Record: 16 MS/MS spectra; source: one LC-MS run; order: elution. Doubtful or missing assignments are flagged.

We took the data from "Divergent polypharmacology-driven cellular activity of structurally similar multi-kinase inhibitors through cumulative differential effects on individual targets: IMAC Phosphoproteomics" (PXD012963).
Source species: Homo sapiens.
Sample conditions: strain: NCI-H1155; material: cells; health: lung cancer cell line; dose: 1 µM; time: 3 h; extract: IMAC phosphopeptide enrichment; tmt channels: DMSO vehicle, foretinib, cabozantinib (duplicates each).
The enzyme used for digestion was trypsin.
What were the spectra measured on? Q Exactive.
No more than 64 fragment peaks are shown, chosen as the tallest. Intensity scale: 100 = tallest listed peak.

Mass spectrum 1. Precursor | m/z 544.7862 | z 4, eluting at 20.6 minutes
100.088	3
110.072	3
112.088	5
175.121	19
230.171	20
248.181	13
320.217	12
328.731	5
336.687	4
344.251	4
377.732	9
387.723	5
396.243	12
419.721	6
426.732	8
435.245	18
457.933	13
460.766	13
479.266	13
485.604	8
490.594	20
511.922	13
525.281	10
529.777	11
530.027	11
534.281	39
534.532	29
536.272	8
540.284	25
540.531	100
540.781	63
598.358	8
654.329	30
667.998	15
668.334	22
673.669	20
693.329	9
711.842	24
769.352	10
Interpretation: (tmt)-RPRDDEEEEQK(tmt)MR (confidence 0.99)
Formula: C83[13C]8H152N26[15N]2O31S | Mass error: +2.2 ppm | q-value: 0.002 | Organism: Homo sapiens | Neutral mass: 2175.116 Da | Stretches of unproven order: R1-R3, Q10-M12
What each peak is: immonium R-NH3 112.09 | y(1) 175.12 | cleaved tag 230.17 | b(3) 2+ 320.22 | b(4) 2+ 377.73 | y(4)-NH3 2+ 387.72 | y(4) 2+ 396.24 | b(5)-NH3 2+ 426.73 | b(5) 2+ 435.25 | y(5) 2+ 460.77 | y(6) 2+ 525.28 | precursor-H2O 4+ 540.28 | precursor-NH3 4+ 540.53 | precursor-NH3 4+ M+1 540.78 | y(8) 2+ 654.33 | b(12) 3+ 668.00 | b(12) 3+ M+1 668.33 | b(9) 2+ 693.33 | y(9) 2+ 711.84 | y(10) 2+ 769.35

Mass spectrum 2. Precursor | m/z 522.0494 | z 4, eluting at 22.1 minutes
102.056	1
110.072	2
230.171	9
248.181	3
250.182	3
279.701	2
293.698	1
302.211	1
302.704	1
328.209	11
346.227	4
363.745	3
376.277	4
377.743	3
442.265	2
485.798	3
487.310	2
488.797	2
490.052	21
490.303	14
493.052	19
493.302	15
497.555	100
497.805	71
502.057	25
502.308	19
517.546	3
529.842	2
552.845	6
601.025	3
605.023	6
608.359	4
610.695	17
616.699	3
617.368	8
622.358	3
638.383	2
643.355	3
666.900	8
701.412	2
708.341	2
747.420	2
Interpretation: (tmt)-IRSS(ph)VEK(tmt)ENQK(tmt) (confidence 0.95)
Formula: C78[13C]12H157N21[15N]3O29P | Mass error: +4.1 ppm | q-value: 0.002 | Organism: Homo sapiens | Neutral mass: 2084.168 Da | Stretches of unproven order: I1-R2, E8-Q10
What each peak is: immonium E 102.06 | cleaved tag 230.17 | b(2) 2+ 250.18 | b(3) 2+ 293.70 | b(4)-H3PO4 2+ 328.21 | y(1) 376.28 | b(5)-H3PO4 2+ 377.74 | b(6)-H3PO4 2+ 442.27 | y(2)-NH3 487.31 | precursor-H3PO4 4+ 497.56 | precursor-H3PO4 4+ M+1 497.81 | precursor-H2O 4+ 517.55 | y(5) 2+ 552.85 | y(6)-H2O 2+ 608.36 | y(6) 2+ 617.37 | y(7) 2+ 666.90 | y(8)-H3PO4 2+ 701.41 | y(4) 747.42

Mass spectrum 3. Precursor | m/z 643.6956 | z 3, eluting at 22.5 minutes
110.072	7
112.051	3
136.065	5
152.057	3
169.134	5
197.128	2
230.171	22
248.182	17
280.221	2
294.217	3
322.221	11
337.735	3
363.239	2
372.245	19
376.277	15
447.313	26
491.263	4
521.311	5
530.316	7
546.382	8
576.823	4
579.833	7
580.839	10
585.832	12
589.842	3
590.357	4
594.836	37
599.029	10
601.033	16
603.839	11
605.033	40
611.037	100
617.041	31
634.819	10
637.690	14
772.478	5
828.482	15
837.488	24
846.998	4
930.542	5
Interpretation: (tmt)-K(tmt)SS(ph)GTGTEPVAK(tmt) (confidence 0.90) or (tmt)-K(tmt)S(ph)SGTGTEPVAK(tmt) (confidence 0.05)
Positional isomers that this scan does not fully resolve.
Formula: C72[13C]12H145N17[15N]3O28P | Mass error: +3.2 ppm | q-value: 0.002 | Organism: Homo sapiens | Neutral mass: 1928.065 Da | Stretches of unproven order: S3-T5, G6-T7
What each peak is (first sequence): int(PV-CO) 169.13 | int(PV) 197.13 | cleaved tag 230.17 | b(1) 2+ 294.22 | y(4) 2+ 322.22 | b(2) 2+ 337.74 | b(3)-H3PO4 2+ 372.25 | y(1) 376.28 | y(2) 447.31 | b(5)-H2O 2+ 491.26 | b(7)-H3PO4 2+ 530.32 | y(3) 546.38 | b(8)-H3PO4 2+ 594.84 | precursor-H3PO4 3+ 611.04 | b(8)-H2O 2+ 634.82 | precursor-H2O 3+ 637.69 | y(5) 772.48 | y(7) 930.54

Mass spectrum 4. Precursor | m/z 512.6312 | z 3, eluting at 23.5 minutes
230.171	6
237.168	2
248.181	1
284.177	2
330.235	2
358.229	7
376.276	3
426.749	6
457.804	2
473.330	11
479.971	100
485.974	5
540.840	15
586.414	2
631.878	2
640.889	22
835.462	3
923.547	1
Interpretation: (tmt)-QPS(ph)ATRLPK(tmt) (confidence 0.95)
Formula: C59[13C]8H117N16[15N]2O20P | Mass error: +5.2 ppm | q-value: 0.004 | Neutral mass: 1534.872 Da | Stretches of unproven order: P2-S3, A4-R6
What each peak is: cleaved tag 230.17 | y(2) 2+ 237.17 | a(1) 330.24 | b(1) 358.23 | y(1) 376.28 | b(6)-H3PO4 2+ 426.75 | y(6) 2+ 457.80 | y(2) 473.33 | precursor-H3PO4 3+ 479.97 | y(8)-H3PO4 2+ 540.84 | y(3) 586.41

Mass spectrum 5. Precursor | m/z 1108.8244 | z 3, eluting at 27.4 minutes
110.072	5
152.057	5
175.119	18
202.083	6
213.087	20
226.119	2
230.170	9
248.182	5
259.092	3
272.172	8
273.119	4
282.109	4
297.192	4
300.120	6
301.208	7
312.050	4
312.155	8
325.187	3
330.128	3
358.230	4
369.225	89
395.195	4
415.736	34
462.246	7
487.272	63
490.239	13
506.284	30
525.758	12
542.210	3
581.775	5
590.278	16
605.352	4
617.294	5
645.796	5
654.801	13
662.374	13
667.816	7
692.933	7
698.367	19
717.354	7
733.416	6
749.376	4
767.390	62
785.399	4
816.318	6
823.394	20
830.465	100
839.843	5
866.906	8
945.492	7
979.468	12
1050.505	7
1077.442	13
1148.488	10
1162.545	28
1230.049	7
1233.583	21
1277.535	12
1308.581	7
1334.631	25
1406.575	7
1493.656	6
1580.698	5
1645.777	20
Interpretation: [+229.1629]-AGEPNS[+79.9663]PDAEEANSPDVTAGC[+58.0055]DPAGVHPPR (confidence 0.90)
Organism: Homo sapiens | Neutral mass: 3323.451 Da
What each peak is: immonium H 110.07 | y(1) 175.12 | int(NS) 202.08 | int(PD) 213.09 | int(PAG) 226.12 | cleaved tag 230.17 | int(EE) 259.09 | y(2) 272.17 | int(ANS) 273.12 | int(SPD-H2O) 282.11 | int(SPD) 300.12 | b(1) 301.21 | int(PDV) 312.16 | int(PAGV) 325.19 | int(AEE) 330.13 | b(2) 358.23 | y(3) 369.23 | y(8) 2+ 415.74 | int(PAGVH) 462.25 | b(3) 487.27 | y(4) 506.28 | int(PDAEE) 542.21 | y(5) 605.35 | y(6) 662.37 | b(5) 698.37 | y(7) 733.42 | b(6)-H3PO4 767.39 | y(8) 830.47 | y(9) 945.49 | b(8)-H3PO4 979.47 | b(9)-H3PO4 1050.51 | b(8) 1077.44 | b(9) 1148.49 | b(10) 1277.54 | b(11) 1406.58 | b(14)-H3PO4 1580.70

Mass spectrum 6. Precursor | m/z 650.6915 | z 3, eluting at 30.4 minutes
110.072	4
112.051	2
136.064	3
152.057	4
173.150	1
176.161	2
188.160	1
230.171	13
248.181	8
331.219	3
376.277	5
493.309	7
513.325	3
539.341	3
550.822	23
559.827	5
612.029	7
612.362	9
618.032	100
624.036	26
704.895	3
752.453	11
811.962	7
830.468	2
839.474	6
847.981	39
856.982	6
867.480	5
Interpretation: (tmt)-TLS(ph)K(tmt)DDVNYK(tmt) (confidence 0.99)
Formula: C75[13C]12H144N16[15N]3O28P | Mass error: +2.4 ppm | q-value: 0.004 | Organism: Homo sapiens | Neutral mass: 1949.053 Da | Stretches of unproven order: L2-D5, V7-N8
What each peak is: cleaved tag 230.17 | b(1) 331.22 | y(1) 376.28 | b(5)-H3PO4 2+ 493.31 | b(3)-H3PO4 513.33 | y(2) 539.34 | b(6)-H3PO4 2+ 550.82 | precursor-H3PO4 3+ 618.03 | y(8)-H3PO4 2+ 704.90 | y(4) 752.45 | y(5) 867.48

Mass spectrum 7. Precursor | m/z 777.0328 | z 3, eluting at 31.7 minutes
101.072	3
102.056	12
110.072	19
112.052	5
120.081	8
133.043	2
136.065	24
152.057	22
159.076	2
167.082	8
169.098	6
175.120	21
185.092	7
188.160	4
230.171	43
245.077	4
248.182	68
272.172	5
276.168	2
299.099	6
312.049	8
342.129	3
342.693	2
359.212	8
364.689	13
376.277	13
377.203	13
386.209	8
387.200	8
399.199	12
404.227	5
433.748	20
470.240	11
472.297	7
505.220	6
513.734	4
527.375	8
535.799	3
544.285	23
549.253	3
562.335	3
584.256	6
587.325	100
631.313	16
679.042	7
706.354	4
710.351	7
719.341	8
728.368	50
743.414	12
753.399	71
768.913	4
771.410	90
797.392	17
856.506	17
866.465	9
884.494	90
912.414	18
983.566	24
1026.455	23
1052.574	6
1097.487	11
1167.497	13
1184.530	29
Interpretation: (tmt)-ELDPSLVSANDS(ph)PSGM(ox)QTR (confidence 0.80) or (tmt)-ELDPSLVSANDSPS(ph)GM(ox)QTR (confidence 0.15)
Positional isomers that this scan does not fully resolve.
Organism: Homo sapiens | Neutral mass: 2328.077 Da
What each peak is (first sequence): immonium Q 101.07 | immonium E 102.06 | int(SA) 159.08 | int(PS-H2O) 167.08 | y(1) 175.12 | int(PS) 185.09 | cleaved tag 230.17 | y(2) 276.17 | b(1) 359.21 | y(3)-NH3 387.20 | y(3) 404.23 | b(2) 472.30 | y(5)-CH4SO 544.29 | b(3) 587.33 | y(6)-CH4SO 631.31 | y(7)-CH4SO 728.37 | a(5) 743.41 | b(5)-H2O 753.40 | b(5) 771.41 | b(6) 884.49 | b(7) 983.57

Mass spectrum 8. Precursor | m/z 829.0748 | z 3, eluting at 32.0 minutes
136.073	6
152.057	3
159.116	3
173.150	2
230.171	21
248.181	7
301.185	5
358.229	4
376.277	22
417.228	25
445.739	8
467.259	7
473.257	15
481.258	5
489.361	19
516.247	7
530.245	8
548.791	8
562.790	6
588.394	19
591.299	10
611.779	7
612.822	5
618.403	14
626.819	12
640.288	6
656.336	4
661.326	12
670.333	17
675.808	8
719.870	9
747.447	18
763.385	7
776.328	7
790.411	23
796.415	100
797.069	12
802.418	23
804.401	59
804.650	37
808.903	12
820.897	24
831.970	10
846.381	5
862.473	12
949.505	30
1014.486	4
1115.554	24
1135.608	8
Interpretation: (tmt)-SQRYS(ph)GAYGASVSDEELK(tmt) (confidence 0.90) or (tmt)-S(ph)QRYSGAYGASVSDEELK(tmt) (confidence 0.05)
Positional isomers that this scan does not fully resolve.
Formula: C98[13C]8H168N25[15N]2O39P | Mass error: +3.5 ppm | Organism: Homo sapiens | Neutral mass: 2484.203 Da | Stretches of unproven order: S1-R3, Y4-A7, S11-V12
What each peak is (first sequence): cleaved tag 230.17 | b(3) 2+ 301.19 | y(1) 376.28 | b(5)-H3PO4 2+ 417.23 | b(6)-H3PO4 2+ 445.74 | b(7)-H3PO4 2+ 481.26 | y(2) 489.36 | b(7) 2+ 530.25 | b(8)-H3PO4 2+ 562.79 | b(9)-H3PO4 2+ 591.30 | b(8) 2+ 611.78 | y(3) 618.40 | b(10)-H3PO4 2+ 626.82 | b(9) 2+ 640.29 | b(11)-H3PO4 2+ 670.33 | b(10) 2+ 675.81 | b(12)-H3PO4 2+ 719.87 | y(4) 747.45 | b(13)-H3PO4 2+ 763.39 | precursor-H3PO4 3+ 796.42 | b(14)-H3PO4 2+ 820.90 | y(5) 862.47 | y(6) 949.51 | y(8) 1135.61

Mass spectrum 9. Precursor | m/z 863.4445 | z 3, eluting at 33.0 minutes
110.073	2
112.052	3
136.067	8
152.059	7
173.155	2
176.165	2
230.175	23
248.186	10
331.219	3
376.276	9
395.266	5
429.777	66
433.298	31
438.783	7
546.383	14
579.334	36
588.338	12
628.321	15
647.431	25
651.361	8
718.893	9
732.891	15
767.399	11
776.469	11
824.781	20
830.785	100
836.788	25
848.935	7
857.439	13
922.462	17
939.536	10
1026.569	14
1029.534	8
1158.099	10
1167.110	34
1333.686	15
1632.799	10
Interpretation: (tmt)-TTK(tmt)S(ph)PSDSGYSYETIGK(tmt) (confidence 0.98)
Formula: C102[13C]12H182N22[15N]3O40P | Mass error: +3.5 ppm | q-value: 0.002 | Organism: Homo sapiens | Neutral mass: 2587.312 Da | Stretches of unproven order: T2-K3, P5-D7, S8-Y10
What each peak is: b(1) 331.22 | y(1) 376.28 | b(3) 2+ 395.27 | b(4)-H3PO4 2+ 429.78 | y(2) 433.30 | y(3) 546.38 | b(7)-H3PO4 2+ 579.33 | b(7) 2+ 628.32 | y(4) 647.43 | b(9)-H3PO4 2+ 651.36 | b(10)-H3PO4 2+ 732.89 | y(5) 776.47 | precursor-H3PO4 3+ 830.79 | precursor-H2O 3+ 857.44 | b(13)-H3PO4 2+ 922.46 | y(6) 939.54 | y(7) 1026.57 | b(15)-H3PO4 2+ 1029.53 | y(10) 1333.69 | y(13) 1632.80

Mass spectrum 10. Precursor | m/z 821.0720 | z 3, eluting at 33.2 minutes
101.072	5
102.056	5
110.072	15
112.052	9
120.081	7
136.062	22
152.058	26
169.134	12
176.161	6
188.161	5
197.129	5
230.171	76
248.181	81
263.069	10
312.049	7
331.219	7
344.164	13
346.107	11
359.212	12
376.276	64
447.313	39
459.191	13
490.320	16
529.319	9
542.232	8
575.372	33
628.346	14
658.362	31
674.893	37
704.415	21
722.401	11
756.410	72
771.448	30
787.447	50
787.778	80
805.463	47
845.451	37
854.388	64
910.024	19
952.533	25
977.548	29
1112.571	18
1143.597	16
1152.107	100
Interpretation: (tmt)-SLS(ph)EQPVM(ox)DTATATEQAK(tmt) (confidence 0.85) or (tmt)-S(ph)LSEQPVM(ox)DTATATEQAK(tmt) (confidence 0.10)
Positional isomers that this scan does not fully resolve.
Formula: C94[13C]8H172N23[15N]2O40PS | Mass error: +3.3 ppm | Organism: Homo sapiens | Neutral mass: 2460.194 Da | Stretches of unproven order: S1-Q5, P6-A11, T12-A13
What each peak is (first sequence): immonium Q 101.07 | immonium E 102.06 | cleaved tag 230.17 | int(PVM(ox)) 344.16 | y(1) 376.28 | y(2) 447.31 | int(PVM(ox)D) 459.19 | y(3) 575.37 | b(4)-H3PO4 628.35 | y(4) 704.42 | b(5)-H3PO4 756.41 | y(5)-H2O 787.45 | y(5) 805.46 | b(5) 854.39 | b(7)-H3PO4 952.53 | y(7) 977.55

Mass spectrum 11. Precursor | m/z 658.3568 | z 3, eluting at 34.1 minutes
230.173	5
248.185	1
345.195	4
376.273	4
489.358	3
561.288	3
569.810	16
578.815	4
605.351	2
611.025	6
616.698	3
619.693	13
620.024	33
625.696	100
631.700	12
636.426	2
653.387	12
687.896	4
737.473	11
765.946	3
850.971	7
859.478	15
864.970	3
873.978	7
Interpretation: (tmt)-DRS(ph)PSRLDTFLK(tmt) (confidence 0.95) or (tmt)-DRSPS(ph)RLDTFLK(tmt) (confidence 0.05)
Positional isomers that this scan does not fully resolve.
Formula: C78[13C]8H144N21[15N]2O27P | Mass error: -3.2 ppm | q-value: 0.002 | Organism: Homo sapiens | Neutral mass: 1972.049 Da | Stretches of unproven order: R2-S3, P4-L7
What each peak is (first sequence): b(1) 345.20 | y(1) 376.27 | y(2) 489.36 | b(7) 2+ 561.29 | b(8)-H3PO4 2+ 569.81 | precursor-H3PO4 3+ 625.70 | y(3) 636.43 | y(9) 2+ 653.39 | y(10)-H3PO4 2+ 687.90 | y(4) 737.47 | y(11)-H3PO4 2+ 765.95

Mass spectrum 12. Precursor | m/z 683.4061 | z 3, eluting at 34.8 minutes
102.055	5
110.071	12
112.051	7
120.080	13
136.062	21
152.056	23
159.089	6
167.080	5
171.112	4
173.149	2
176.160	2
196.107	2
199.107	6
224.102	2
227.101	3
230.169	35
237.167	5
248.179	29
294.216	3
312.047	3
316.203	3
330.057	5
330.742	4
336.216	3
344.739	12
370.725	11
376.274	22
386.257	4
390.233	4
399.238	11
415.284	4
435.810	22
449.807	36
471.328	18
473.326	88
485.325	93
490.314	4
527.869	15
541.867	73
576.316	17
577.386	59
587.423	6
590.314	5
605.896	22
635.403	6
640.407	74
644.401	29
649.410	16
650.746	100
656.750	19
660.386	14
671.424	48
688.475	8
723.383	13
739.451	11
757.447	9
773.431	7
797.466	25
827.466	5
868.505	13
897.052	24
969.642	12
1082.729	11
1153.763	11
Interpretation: (tmt)-K(tmt)TPLALAGS(ph)PTPK(tmt) (confidence 0.99)
Formula: C82[13C]12H162N18[15N]3O26P | Mass error: -4.2 ppm | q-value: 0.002 | Organism: Homo sapiens | Neutral mass: 2047.196 Da | Stretches of unproven order: P3-L4, P10-T11
What each peak is: int(TP-CO) 171.11 | int(TP) 199.11 | cleaved tag 230.17 | y(2) 2+ 237.17 | b(1) 2+ 294.22 | y(4) 2+ 336.22 | b(2) 2+ 344.74 | y(5)-H3PO4 2+ 370.73 | y(1) 376.27 | y(6)-H3PO4 2+ 399.24 | b(4) 2+ 449.81 | y(2) 473.33 | b(5) 2+ 485.33 | b(6) 2+ 541.87 | b(7) 2+ 577.39 | b(1) 587.42 | b(8) 2+ 605.90 | b(9)-H3PO4 2+ 640.41 | precursor-H3PO4 3+ 650.75 | y(4) 671.42 | b(2) 688.48 | b(11)-H3PO4 2+ 739.45 | y(6)-H3PO4 797.47 | y(7)-H3PO4 868.51 | b(5) 969.64 | b(6) 1082.73 | b(7) 1153.76

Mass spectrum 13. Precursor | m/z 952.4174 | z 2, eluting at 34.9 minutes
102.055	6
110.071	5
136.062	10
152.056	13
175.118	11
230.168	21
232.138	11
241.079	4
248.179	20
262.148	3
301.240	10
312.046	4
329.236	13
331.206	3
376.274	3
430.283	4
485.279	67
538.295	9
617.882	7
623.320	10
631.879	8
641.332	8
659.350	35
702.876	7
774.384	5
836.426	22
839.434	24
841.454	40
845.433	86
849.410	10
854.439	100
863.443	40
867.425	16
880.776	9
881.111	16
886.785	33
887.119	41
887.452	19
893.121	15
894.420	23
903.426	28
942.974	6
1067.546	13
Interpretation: (tmt)-VTNDIS(ph)PESS(ph)PGVGR (confidence 0.90) or (tmt)-VTNDIS(ph)PES(ph)SPGVGR (confidence 0.05)
Positional isomers that this scan does not fully resolve.
Formula: C70[13C]4H125N20[15N]O33P2 | Mass error: -6.6 ppm | Organism: Homo sapiens | Neutral mass: 1902.820 Da | Stretches of unproven order: N3-D4, I5-S10, P11-G12
What each peak is (first sequence): immonium E 102.06 | y(1) 175.12 | cleaved tag 230.17 | y(2) 232.14 | a(1) 301.24 | b(1) 329.24 | y(3) 331.21 | b(2) 430.28 | y(5) 485.28 | y(7)-H3PO4 641.33 | b(4) 659.35 | b(6)-H3PO4 841.45 | y(9)-H3PO4 867.43 | precursor-H3PO4 2+ 903.43 | b(8)-H3PO4 1067.55

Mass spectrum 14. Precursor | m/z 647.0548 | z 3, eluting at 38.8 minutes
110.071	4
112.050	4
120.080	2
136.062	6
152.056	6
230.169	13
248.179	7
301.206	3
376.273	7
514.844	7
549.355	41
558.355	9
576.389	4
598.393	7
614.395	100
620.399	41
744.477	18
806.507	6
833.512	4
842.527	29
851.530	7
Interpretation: (tmt)-ASGLLK(tmt)S(ph)PASLK(tmt) (confidence 0.98)
Formula: C76[13C]12H155N17[15N]3O25P | Mass error: -5.0 ppm | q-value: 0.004 | Organism: Homo sapiens | Neutral mass: 1938.143 Da | Stretches of unproven order: S2-K6, P8-A9, S10-L11
What each peak is: cleaved tag 230.17 | b(1) 301.21 | y(1) 376.27 | b(6) 2+ 514.84 | b(7)-H3PO4 2+ 549.36 | y(3) 576.39 | precursor-H3PO4 3+ 614.40 | y(5) 744.48

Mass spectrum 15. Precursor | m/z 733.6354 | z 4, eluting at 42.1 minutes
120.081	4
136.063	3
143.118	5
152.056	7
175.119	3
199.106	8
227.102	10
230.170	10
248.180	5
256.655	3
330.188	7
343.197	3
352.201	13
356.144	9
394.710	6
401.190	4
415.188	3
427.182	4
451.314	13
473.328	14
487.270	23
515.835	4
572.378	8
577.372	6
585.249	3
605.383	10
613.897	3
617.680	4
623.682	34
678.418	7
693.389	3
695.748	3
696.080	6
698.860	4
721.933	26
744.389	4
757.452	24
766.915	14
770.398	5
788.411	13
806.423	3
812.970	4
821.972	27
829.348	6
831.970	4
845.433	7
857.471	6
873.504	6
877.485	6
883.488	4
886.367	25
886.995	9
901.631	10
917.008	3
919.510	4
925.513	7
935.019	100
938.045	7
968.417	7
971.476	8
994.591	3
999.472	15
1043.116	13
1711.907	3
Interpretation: (tmt)-STS(ph)PFGIPEEASEM(ox)LEAK(tmt)PK(tmt) (confidence 0.70) or (tmt)-S(ph)TSPFGIPEEASEM(ox)LEAK(tmt)PK(tmt) (confidence 0.10) or (tmt)-ST(ph)SPFGIPEEASEM(ox)LEAK(tmt)PK(tmt) (confidence 0.10)
Positional isomers that this scan does not fully resolve.
Organism: Homo sapiens | Neutral mass: 2930.512 Da
What each peak is (first sequence): immonium F 120.08 | cleaved tag 230.17 | y(4) 2+ 451.31 | y(2) 473.33 | b(3)-H3PO4 487.27 | y(5) 2+ 515.84 | y(6) 2+ 572.38 | b(3) 585.25 | b(6)-H3PO4 788.41 | a(7) 971.48 | b(7) 999.47

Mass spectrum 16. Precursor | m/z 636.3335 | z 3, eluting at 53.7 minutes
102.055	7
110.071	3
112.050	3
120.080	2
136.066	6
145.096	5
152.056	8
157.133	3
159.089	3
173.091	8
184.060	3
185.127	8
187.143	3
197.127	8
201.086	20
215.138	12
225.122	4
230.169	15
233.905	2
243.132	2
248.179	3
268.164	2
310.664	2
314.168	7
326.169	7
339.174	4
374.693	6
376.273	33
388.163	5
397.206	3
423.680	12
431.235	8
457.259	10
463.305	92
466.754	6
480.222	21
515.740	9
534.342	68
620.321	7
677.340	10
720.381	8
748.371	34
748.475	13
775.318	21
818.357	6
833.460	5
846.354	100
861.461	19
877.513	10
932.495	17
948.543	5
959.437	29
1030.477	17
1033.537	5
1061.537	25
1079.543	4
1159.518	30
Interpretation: (tmt)-T(ph)GSYGALAEITASK(tmt) (confidence 0.65) or (tmt)-TGS(ph)YGALAEITASK(tmt) (confidence 0.35)
Positional isomers that this scan does not fully resolve.
Organism: Homo sapiens | Neutral mass: 1905.979 Da
What each peak is (first sequence): immonium E 102.06 | int(TA-CO) 145.10 | int(AL-CO) 157.13 | int(TA) 173.09 | int(AL) 185.13 | int(IT-CO) 187.14 | int(IT-H2O) 197.13 | int(AE) 201.09 | int(IT) 215.14 | int(EI-H2O) 225.12 | cleaved tag 230.17 | int(EI) 243.13 | int(LAE) 314.17 | y(1) 376.27 | b(3)-H3PO4 457.26 | y(2) 463.31 | y(3) 534.34 | b(4)-H3PO4 620.32 | b(5)-H3PO4 677.34 | b(6)-H3PO4 748.37 | y(5) 748.48 | b(5) 775.32 | a(6) 818.36 | b(6) 846.35 | b(7)-H3PO4 861.46 | y(6) 877.51 | b(8)-H3PO4 932.50 | y(7) 948.54 | b(7) 959.44 | b(8) 1030.48 | b(9)-H3PO4 1061.54 | b(9) 1159.52